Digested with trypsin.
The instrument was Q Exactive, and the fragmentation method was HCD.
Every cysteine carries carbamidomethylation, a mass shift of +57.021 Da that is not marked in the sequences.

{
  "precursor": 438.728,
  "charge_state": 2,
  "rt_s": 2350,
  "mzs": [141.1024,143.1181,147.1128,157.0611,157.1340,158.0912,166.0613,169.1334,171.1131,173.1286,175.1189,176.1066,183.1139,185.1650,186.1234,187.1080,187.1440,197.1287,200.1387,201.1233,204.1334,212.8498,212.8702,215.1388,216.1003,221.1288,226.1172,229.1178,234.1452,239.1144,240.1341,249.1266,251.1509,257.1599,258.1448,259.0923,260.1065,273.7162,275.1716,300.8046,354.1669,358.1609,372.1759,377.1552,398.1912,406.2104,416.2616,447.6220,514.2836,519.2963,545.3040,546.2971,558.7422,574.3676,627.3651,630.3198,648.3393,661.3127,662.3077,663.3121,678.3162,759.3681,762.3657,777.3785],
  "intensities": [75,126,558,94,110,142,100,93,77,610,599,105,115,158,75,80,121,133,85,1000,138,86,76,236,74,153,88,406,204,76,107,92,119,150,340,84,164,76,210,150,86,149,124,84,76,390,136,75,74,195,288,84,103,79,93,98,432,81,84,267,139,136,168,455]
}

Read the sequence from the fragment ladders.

A neutral mass of 875.441 Da follows from the precursor at m/z 438.728 with charge 2+.

y ladder from the C-terminus, baseline water + proton = 19.018:
y1 147.1128: +128.0950 = K
y2 275.1716: +128.0588 = Q
y3 406.2104: +131.0388 = M
y4 519.2963: +113.0859 = L/I
y5 648.3393: +129.0430 = E
y6 777.3785: +129.0392 = E
Remainder from the last y ion to MH+: 99.07 = V

For the b series, read from the N-terminus and start from a proton (1.007):
b2 229.1178: +228.1105 = possibly D + L/I, or E + V, or M + P
b3 358.1609: +129.0431 = E

matched_peptide = VEEIMQK; calculated_mass = 875.442 Da. These steps cannot tell L from I.

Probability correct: 99%
Fragment assignments:
* 147.1128 = y1
* 275.1716 = y2
* 406.2104 = y3
* 519.2963 = y4
* 648.3393 = y5
* 777.3785 = y6
* 229.1178 = b2
* 358.1609 = b3
* 257.1599 = y2-H2O
* 258.1448 = y2-NH3
* 759.3681 = y6-H2O
* 201.1233 = a2
* 354.1669 = int. EEI-H2O
* 372.1759 = int. EEI